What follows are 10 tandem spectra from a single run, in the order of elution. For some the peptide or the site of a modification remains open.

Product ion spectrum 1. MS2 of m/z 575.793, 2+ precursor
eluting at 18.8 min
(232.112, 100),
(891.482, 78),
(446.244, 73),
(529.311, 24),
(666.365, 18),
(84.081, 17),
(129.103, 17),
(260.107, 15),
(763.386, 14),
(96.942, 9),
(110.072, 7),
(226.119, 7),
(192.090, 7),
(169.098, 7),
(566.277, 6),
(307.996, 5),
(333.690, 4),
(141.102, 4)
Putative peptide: C(cam)VPQHPERK (90%)
Mods: carbamidomethylation on C1
Source protein: Large ribosomal subunit protein eL33 (RpL35A, Q9VNB9)
Protein positions: 103-111
Order taken from the database: C1-V2, P3-Q4, P6-K9
Fragment matches: 84.081 [imm K-NH3] | 110.072 [imm H] | 129.103 [y1-H2O] | 226.119 [internal PQ] | 232.112 [a2] | 260.107 [b2] | 333.690 [y5^2] | 446.244 [y7^2] | 529.311 [y4] | 666.365 [y5] | 891.482 [y7]

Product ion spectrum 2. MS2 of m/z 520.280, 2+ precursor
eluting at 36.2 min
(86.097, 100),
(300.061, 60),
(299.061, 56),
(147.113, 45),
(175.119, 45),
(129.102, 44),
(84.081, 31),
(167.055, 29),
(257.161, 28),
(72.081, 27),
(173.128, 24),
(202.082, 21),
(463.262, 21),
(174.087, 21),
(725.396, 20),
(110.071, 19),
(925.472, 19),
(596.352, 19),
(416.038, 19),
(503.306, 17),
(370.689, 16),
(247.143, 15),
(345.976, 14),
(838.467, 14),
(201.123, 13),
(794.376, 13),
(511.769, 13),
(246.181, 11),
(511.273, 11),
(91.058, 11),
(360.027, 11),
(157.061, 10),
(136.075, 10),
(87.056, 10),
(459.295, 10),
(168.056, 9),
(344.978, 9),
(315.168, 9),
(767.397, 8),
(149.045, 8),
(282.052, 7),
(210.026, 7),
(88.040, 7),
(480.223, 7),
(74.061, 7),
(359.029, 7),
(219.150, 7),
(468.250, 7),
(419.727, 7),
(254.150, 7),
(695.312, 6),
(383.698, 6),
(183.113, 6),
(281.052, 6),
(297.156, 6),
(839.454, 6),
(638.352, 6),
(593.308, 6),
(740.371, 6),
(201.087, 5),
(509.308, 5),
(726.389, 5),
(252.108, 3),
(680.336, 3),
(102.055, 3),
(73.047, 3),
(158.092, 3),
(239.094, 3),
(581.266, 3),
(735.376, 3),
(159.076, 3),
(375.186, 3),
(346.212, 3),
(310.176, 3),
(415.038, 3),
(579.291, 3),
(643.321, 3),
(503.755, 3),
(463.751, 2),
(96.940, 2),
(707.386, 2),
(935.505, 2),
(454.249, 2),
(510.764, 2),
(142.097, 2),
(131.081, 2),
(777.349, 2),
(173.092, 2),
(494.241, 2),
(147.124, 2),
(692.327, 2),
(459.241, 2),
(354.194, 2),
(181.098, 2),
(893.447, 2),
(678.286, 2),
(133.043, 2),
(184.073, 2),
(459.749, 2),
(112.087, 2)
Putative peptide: NSLEHNVVK (99%)
Mods: none
Order taken from the database: none
Fragment matches: 72.081 [imm V] | 84.081 [imm K-NH3] | 86.097 [imm L/I] | 87.056 [a1] | 102.055 [imm E] | 110.071 [imm H] | 129.102 [y1-H2O] | 147.113 [y1] | 174.087 [a2] | 184.073 [b2-H2O] | 202.082 [b2] | 246.181 [y2] | 297.156 [b3-H2O] | 315.168 [b3] | 354.194 [y6-H2O^2] | 454.249 [y8-H2O^2] | 459.295 [y4] | 463.262 [y8^2] | 480.223 [internal EHNV] | 511.273 [prec-H2O^2] | 511.769 [prec-NH3^2] | 581.266 [b5] | 596.352 [y5] | 678.286 [b6-NH3] | 695.312 [b6] | 707.386 [y6-H2O] | 725.396 [y6] | 777.349 [b7-NH3] | 794.376 [b7] | 838.467 [y7] | 893.447 [b8]

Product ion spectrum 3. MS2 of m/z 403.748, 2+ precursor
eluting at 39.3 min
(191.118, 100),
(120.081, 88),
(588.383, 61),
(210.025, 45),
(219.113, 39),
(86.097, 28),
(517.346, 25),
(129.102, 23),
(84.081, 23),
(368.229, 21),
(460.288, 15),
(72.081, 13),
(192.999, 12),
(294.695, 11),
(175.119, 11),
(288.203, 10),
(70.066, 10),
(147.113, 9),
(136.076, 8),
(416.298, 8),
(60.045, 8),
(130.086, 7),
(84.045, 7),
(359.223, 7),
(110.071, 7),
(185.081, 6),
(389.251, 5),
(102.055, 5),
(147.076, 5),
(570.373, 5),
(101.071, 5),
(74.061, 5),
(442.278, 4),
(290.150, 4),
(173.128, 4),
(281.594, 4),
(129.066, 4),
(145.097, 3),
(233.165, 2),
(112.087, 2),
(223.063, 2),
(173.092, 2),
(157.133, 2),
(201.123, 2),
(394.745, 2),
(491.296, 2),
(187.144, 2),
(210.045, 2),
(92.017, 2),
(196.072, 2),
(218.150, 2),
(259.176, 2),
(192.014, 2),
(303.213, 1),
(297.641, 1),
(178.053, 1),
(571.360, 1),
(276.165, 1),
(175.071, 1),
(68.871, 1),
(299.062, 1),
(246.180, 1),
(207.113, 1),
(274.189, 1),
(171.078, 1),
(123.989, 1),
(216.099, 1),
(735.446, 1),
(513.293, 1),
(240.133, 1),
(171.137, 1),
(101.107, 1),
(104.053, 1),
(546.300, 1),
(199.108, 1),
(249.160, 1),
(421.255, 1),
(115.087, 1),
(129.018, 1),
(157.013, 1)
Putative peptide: AFATLRK (99%)
Mods: none
Source protein: Large ribosomal subunit protein eL13 (RpL13, P41126)
Protein positions: 178-184
Order taken from the database: none
Fragment matches: 74.061 [imm T] | 84.081 [imm K-NH3] | 86.097 [imm L/I] | 101.107 [imm K] | 112.087 [imm R-NH3] | 120.081 [imm F] | 129.102 [y1-H2O] | 130.086 [y1-NH3] | 145.097 [internal AT-CO] | 147.113 [y1] | 173.092 [internal AT] | 191.118 [a2] | 219.113 [b2] | 259.176 [y4^2] | 290.150 [b3] | 294.695 [y5^2] | 303.213 [y2] | 359.223 [y6-H2O^2] | 368.229 [y6^2] | 394.745 [prec-H2O^2] | 416.298 [y3] | 442.278 [internal ATLR] | 517.346 [y4] | 570.373 [y5-H2O] | 571.360 [y5-NH3] | 588.383 [y5] | 735.446 [y6]

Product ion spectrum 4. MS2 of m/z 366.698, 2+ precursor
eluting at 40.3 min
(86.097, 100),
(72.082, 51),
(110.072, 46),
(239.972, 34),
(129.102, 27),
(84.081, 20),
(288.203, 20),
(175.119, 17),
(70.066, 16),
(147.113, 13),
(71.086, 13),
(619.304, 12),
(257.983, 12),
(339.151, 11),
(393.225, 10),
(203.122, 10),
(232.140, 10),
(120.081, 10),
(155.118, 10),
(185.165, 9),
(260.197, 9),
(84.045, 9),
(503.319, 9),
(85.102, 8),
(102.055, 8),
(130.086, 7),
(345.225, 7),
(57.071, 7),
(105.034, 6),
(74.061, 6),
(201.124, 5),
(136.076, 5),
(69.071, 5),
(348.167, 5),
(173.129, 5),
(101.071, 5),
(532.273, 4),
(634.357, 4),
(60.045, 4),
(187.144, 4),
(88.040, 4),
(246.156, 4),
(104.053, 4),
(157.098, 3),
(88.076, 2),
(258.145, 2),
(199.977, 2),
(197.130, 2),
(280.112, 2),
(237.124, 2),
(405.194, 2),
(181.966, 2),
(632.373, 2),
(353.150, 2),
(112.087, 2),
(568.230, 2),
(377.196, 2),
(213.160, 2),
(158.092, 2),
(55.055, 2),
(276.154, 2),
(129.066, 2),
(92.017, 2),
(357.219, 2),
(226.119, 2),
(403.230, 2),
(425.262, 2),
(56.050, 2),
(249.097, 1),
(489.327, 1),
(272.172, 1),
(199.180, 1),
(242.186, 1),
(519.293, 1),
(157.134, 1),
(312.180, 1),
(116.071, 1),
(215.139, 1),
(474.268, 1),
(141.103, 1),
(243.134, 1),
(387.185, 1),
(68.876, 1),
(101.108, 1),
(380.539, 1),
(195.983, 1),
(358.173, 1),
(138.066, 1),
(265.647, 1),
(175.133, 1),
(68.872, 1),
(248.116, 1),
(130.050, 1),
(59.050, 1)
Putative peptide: LSANEAK (60%) or other (40%)
Fragment matches: 60.045 [imm S] | 84.045 [imm E-H2O] | 84.081 [imm K-NH3] | 86.097 [imm L/I] | 101.108 [imm K] | 102.055 [imm E] | 129.102 [y1-H2O] | 130.086 [y1-NH3] | 147.113 [y1] | 173.129 [a2] | 201.124 [b2] | 532.273 [y5] | 619.304 [y6]

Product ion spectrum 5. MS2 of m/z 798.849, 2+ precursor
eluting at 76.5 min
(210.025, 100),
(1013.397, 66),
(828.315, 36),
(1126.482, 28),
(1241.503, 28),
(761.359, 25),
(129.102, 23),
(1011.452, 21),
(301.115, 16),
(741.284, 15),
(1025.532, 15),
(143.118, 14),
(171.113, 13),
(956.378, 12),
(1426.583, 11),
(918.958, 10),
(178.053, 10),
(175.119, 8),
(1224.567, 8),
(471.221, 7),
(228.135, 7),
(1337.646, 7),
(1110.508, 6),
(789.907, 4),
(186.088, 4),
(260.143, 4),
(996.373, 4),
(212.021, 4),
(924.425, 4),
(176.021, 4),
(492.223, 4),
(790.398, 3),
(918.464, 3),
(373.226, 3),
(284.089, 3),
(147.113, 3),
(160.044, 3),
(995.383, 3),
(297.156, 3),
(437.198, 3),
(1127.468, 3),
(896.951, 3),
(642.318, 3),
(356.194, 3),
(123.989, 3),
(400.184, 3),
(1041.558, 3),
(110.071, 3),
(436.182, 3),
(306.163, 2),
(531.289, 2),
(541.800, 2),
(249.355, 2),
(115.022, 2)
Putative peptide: AVGQDLGQSGSC(cam)MMR (99%)
Mods: carbamidomethylation on C12
Source protein: Viking, isoform A (vkg, Q9VMV5)
Protein positions: 1552-1566
Order taken from the database: A1-V2, G10-C12
Fragment matches: 143.118 [a2] | 171.113 [b2] | 175.119 [y1] | 186.088 [internal GQ] | 228.135 [b3] | 301.115 [internal GQD] | 306.163 [y2] | 356.194 [b4] | 400.184 [internal VGQD] | 437.198 [y3] | 471.221 [b5] | 741.284 [y6] | 828.315 [y7] | 956.378 [y8] | 995.383 [y9-H2O] | 996.373 [y9-NH3] | 1013.397 [y9] | 1126.482 [y10] | 1241.503 [y11] | 1426.583 [y13]

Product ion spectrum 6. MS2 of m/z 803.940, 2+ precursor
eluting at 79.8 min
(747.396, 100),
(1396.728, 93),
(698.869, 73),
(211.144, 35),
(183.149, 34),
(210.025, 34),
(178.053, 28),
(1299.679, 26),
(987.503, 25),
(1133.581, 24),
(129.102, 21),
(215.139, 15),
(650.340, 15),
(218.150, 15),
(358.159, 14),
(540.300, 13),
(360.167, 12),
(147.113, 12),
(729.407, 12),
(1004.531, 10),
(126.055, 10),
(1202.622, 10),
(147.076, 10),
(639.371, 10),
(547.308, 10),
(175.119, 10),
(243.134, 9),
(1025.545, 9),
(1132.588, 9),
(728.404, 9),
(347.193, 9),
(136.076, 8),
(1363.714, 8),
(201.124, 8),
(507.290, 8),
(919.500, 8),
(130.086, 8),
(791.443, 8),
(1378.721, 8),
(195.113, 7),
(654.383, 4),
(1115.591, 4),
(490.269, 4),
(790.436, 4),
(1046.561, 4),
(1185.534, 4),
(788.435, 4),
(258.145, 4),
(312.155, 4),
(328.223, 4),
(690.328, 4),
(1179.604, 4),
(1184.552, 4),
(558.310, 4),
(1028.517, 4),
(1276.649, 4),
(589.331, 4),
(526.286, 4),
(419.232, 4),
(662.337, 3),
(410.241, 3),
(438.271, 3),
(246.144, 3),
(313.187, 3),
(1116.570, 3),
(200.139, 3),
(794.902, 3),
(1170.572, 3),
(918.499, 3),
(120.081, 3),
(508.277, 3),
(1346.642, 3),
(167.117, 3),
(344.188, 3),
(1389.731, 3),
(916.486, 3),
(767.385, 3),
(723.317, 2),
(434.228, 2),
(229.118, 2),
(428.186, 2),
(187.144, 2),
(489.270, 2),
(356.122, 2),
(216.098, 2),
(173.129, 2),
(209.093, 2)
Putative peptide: IPPPSKPLDDLSEAK (99%)
Mods: none
Order taken from the database: P7-D9
Fragment matches: 129.102 [y1-H2O] | 130.086 [y1-NH3] | 147.113 [y1] | 167.117 [internal PP-CO] | 183.149 [a2] | 195.113 [internal PP] | 200.139 [y2-H2O] | 201.124 [y2-NH3] | 211.144 [b2] | 218.150 [y2] | 229.118 [internal LD] | 313.187 [internal PSK] | 347.193 [y3] | 410.241 [internal PPSK] | 434.228 [y4] | 507.290 [internal PPPSK] | 547.308 [y5] | 650.340 [y12^2] | 662.337 [y6] | 698.869 [y13^2] | 747.396 [y14^2] | 987.503 [y9] | 1115.591 [y10] | 1202.622 [y11] | 1299.679 [y12] | 1378.721 [y13-H2O] | 1389.731 [b13] | 1396.728 [y13]

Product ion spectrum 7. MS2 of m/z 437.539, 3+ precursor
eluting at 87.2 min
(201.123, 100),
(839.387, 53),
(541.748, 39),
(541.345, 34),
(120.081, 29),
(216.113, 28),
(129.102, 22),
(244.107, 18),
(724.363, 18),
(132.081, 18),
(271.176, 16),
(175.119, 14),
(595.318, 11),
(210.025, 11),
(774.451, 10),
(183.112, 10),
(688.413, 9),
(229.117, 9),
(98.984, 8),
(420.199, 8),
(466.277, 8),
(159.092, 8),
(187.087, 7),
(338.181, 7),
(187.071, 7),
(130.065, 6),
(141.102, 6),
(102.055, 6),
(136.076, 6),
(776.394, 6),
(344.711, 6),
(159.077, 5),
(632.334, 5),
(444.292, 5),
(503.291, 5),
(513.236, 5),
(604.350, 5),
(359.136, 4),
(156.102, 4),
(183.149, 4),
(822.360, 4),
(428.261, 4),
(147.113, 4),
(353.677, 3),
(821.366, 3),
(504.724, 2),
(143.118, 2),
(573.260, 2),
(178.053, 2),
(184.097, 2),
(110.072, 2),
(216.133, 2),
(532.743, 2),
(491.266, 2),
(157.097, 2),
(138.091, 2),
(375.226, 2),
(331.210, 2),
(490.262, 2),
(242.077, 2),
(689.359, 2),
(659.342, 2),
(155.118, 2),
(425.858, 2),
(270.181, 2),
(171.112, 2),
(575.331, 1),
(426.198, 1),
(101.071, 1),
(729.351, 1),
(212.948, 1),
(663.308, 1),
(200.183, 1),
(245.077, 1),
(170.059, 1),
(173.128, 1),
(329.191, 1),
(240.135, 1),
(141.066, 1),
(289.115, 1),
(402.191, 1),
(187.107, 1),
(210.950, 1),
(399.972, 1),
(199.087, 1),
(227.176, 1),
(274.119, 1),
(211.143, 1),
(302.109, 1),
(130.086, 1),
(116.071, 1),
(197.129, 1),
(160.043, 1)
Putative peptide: DLGWDEEKYR (99%)
Mods: none
Order taken from the database: D1-L2
Fragment matches: 102.055 [imm E] | 136.076 [imm Y] | 143.118 [internal LG-CO] | 159.092 [imm W] | 171.112 [internal LG] | 175.119 [y1] | 201.123 [a2] | 216.113 [internal GW-CO] | 229.117 [b2] | 244.107 [internal GW] | 245.077 [internal DE] | 338.181 [y2] | 353.677 [y5-H2O^2] | 359.136 [internal GWD] | 420.199 [y6^2] | 466.277 [y3] | 504.724 [y7-NH3^2] | 513.236 [y7^2] | 532.743 [y8-H2O^2] | 541.748 [y8^2] | 595.318 [y4] | 724.363 [y5] | 822.360 [y6-NH3] | 839.387 [y6]

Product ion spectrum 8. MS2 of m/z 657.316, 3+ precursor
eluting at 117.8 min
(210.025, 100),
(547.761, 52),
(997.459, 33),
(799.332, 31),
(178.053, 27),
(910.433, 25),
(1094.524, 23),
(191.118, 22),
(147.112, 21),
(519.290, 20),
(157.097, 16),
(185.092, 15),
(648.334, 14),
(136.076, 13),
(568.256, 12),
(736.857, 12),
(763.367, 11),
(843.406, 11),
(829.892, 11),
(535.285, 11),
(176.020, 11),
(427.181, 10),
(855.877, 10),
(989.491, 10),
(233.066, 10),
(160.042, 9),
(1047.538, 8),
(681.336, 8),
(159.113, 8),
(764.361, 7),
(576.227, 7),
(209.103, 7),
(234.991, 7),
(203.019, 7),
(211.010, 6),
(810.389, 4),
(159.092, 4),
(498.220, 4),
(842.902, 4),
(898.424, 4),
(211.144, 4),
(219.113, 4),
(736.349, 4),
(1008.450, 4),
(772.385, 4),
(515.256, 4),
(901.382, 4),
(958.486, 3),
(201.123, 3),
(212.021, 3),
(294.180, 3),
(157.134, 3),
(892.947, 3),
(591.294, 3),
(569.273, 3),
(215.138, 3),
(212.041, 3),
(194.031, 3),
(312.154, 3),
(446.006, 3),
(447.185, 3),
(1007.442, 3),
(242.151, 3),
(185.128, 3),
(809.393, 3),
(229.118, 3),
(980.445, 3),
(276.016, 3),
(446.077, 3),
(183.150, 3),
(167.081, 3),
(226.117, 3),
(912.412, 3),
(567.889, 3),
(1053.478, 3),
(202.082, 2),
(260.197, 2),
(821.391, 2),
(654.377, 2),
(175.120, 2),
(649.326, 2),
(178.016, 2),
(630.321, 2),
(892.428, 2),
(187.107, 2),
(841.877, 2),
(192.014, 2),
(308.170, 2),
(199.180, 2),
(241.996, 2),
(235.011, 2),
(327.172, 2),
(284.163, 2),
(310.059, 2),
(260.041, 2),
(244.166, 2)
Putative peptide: (pyro)-QSIDAC(cam)KDYFRDDLIK (90%)
Mods: cyclisation to pyroglutamate on the N-terminus and carbamidomethylation on C6
Order taken from the database: Q1-S2, C6-D8, Y9-D13
Fragment matches: 136.076 [imm Y] | 147.112 [y1] | 260.197 [y2] | 284.163 [a3] | 312.154 [b3] | 427.181 [b4] | 498.220 [b5] | 535.285 [y8^2] | 591.294 [y14^3] | 648.334 [y10-NH3^2] | 736.857 [y11^2] | 763.367 [y12-H2O^2] | 772.385 [y12^2] | 799.332 [b13^2] | 821.391 [y13-NH3^2] | 829.892 [y13^2] | 855.877 [b14^2] | 901.382 [b8] | 912.412 [b15^2]

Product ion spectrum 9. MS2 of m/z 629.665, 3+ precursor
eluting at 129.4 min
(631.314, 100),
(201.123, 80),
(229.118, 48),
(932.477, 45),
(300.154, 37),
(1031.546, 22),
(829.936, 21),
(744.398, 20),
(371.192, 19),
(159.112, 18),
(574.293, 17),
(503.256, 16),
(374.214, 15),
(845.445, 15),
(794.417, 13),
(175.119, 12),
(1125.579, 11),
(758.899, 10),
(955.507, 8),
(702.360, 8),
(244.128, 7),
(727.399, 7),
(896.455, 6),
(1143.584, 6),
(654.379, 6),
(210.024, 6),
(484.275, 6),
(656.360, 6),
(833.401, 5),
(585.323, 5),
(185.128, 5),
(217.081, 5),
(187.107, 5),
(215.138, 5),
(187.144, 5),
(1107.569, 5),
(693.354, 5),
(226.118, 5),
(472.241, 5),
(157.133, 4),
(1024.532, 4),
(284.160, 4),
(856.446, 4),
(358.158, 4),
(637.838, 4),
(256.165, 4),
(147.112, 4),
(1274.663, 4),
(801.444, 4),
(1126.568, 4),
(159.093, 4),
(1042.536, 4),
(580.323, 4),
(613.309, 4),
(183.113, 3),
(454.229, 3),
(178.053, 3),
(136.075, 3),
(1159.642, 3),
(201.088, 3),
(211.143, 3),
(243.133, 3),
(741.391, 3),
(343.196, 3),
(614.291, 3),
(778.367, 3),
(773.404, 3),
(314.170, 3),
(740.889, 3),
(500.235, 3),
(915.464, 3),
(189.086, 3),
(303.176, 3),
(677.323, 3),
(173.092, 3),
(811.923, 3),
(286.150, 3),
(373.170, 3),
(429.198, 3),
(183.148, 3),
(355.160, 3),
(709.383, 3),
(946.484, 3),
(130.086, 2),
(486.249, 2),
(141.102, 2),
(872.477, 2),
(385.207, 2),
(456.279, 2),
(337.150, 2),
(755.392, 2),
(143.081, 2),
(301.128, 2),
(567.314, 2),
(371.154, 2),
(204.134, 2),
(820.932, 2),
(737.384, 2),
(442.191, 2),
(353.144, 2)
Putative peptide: DLAALEDKVSTLGAEAQR (99%)
Mods: none
Source protein: Spectrin alpha chain (alpha-Spec, P13395)
Protein positions: 306-323
Order taken from the database: D1-L2
Fragment matches: 143.081 [internal AA] | 157.133 [internal LA-CO] | 159.112 [internal VS-CO] | 173.092 [internal AE-CO] | 175.119 [y1] | 185.128 [internal LA] | 187.107 [internal VS] | 187.144 [internal TL-CO] | 189.086 [internal ST] | 201.088 [internal AE] | 201.123 [a2] | 215.138 [internal TL] | 229.118 [b2] | 243.133 [internal LE] | 244.128 [internal DK] | 256.165 [internal LAA] | 286.150 [y2-NH3] | 300.154 [b3] | 303.176 [y2] | 314.170 [internal ALE] | 343.196 [a4] | 355.160 [internal EDK-H2O] | 358.158 [internal LED] | 371.192 [b4] | 373.170 [internal EDK] | 374.214 [y3] | 385.207 [internal AALE] | 429.198 [internal ALED] | 456.279 [a5] | 472.241 [internal EDKV] | 484.275 [b5] | 503.256 [y4] | 574.293 [y5] | 580.323 [y11^2] | 614.291 [y6-NH3] | 631.314 [y6] | 637.838 [y12^2] | 693.354 [y13-H2O^2] | 702.360 [y13^2] | 744.398 [y7] | 758.899 [y14^2] | 794.417 [y15^2] | 820.932 [y16-H2O^2] | 829.936 [y16^2] | 845.445 [y8] | 856.446 [b8] | 932.477 [y9] | 955.507 [b9] | 1024.532 [b10-H2O] | 1031.546 [y10] | 1042.536 [b10] | 1125.579 [b11-H2O] | 1126.568 [b11-NH3] | 1143.584 [b11] | 1159.642 [y11] | 1274.663 [y12]

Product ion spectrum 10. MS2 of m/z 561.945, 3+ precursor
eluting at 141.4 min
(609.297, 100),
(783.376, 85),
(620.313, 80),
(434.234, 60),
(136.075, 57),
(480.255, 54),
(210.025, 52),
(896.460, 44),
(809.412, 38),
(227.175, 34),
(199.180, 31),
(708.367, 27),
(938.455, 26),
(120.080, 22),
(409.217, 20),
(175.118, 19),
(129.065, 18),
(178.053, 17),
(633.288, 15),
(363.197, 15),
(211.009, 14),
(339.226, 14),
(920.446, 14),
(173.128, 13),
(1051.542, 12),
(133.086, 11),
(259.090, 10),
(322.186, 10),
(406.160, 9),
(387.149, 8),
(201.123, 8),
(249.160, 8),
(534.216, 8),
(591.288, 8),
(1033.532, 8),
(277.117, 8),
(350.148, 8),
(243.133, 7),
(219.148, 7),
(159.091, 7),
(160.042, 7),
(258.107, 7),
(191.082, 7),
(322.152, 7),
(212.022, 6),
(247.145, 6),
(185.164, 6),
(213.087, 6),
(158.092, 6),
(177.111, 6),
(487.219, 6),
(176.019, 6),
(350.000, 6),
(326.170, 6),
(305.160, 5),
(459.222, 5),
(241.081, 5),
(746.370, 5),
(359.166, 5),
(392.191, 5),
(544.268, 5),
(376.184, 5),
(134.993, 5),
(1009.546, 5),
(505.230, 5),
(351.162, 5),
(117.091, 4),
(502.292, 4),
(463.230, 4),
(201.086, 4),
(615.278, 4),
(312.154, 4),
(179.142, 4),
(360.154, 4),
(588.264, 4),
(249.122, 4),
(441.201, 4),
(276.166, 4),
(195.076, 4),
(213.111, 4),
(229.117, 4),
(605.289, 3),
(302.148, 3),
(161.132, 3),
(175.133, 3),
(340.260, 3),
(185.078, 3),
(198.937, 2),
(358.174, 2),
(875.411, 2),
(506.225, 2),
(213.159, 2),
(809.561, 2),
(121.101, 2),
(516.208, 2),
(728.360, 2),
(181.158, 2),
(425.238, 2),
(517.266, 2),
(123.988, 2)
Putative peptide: GAEEFVIETVEASFR (99%)
Mods: none
Source protein: Translocon-associated protein subunit alpha (l(1)G0320, Q9W335)
Protein positions: 103-117
Order taken from the database: G1-A2
Fragment matches: 120.080 [imm F] | 129.065 [b2] | 158.092 [y1-NH3] | 175.118 [y1] | 258.107 [b3] | 305.160 [y2-NH3] | 322.186 [y2] | 358.174 [internal EFV-H2O] | 376.184 [internal EFV] | 387.149 [b4] | 392.191 [y3-NH3] | 406.160 [internal EEF] | 409.217 [y3] | 463.230 [y4-NH3] | 480.255 [y4] | 505.230 [internal EEFV] | 506.225 [a5] | 516.208 [b5-H2O] | 517.266 [y9-H2O^2] | 534.216 [b5] | 591.288 [y5-H2O] | 605.289 [a6] | 609.297 [y5] | 615.278 [b6-H2O] | 633.288 [b6] | 708.367 [y6] | 728.360 [b7-H2O] | 746.370 [b7] | 809.412 [y7] | 875.411 [b8] | 920.446 [y8-H2O] | 938.455 [y8] | 1033.532 [y9-H2O] | 1051.542 [y9]

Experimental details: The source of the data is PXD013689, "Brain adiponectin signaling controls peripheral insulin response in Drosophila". The origin of the sample is Drosophila melanogaster. Anti-Myc µMACS immunoprecipitation from whole larval lysate, SDS elution, trypsin digestion, nanoLC-MS/MS on EASY-nLC 1000 with Q Exactive Plus; Mascot/Proline identification, spectral-count quantification with an edgeR negative-binomial test. The digestion used trypsin.